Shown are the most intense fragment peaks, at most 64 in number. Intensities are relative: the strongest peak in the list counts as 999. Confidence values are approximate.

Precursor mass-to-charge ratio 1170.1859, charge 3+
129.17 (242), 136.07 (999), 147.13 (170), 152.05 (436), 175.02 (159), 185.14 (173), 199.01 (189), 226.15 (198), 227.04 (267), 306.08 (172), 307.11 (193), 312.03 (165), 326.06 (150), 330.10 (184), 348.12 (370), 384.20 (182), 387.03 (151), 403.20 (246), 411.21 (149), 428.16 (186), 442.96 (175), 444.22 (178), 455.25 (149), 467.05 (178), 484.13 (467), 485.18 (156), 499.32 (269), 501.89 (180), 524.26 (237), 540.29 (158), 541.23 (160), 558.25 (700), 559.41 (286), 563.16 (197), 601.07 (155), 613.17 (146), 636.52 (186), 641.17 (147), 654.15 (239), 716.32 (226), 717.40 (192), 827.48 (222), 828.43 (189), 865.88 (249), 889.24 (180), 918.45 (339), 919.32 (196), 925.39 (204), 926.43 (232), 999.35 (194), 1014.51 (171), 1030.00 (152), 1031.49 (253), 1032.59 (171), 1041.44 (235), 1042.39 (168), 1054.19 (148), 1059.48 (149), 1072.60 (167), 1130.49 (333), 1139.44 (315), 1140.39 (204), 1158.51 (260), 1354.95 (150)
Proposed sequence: no peptide assigned
Observed mass: 3507.536 Da

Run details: Taxon: Mus musculus. Mass spectrometer: Orbitrap Fusion Lumos. Expect fragment mass errors of up to 0.5 m/z.